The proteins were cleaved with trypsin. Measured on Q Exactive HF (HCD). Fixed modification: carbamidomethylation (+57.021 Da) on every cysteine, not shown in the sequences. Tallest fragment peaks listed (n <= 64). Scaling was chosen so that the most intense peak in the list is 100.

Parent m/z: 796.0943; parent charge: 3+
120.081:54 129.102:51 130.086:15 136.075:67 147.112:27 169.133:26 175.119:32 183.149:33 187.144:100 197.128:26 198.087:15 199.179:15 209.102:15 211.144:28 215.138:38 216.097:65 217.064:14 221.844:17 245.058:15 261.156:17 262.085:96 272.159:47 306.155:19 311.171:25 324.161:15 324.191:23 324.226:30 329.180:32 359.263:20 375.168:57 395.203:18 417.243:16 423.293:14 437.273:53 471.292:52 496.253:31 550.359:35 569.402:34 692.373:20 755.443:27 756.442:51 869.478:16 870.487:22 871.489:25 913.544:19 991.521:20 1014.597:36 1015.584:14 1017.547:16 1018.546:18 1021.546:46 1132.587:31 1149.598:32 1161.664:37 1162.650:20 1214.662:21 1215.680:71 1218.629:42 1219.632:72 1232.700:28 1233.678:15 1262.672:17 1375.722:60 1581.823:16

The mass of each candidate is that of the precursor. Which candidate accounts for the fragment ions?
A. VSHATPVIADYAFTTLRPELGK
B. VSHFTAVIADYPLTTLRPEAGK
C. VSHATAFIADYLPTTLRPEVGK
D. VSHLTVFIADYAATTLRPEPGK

VSHATPVIADYAFTTLRPELGK, candidate A. A count of matched b and y ions gives 12 for A, 3 for B, 4 for C and 2 for D.

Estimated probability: 0.99
Matched peaks: 120.081 is F immonium | 129.102 is y1-18 | 130.086 is y1-17 | 136.075 is Y immonium | 147.112 is y1 | 272.159 is y5(2+) | 306.155 is b3-18 | 324.161 is b3 | 395.203 is b4 | 496.253 is b5 | 692.373 is b7 | 913.544 is y8 | 991.521 is b10 | 1014.597 is y9 | 1161.664 is y10 | 1215.680 is y11-17 | 1232.700 is y11 | 1581.823 is y14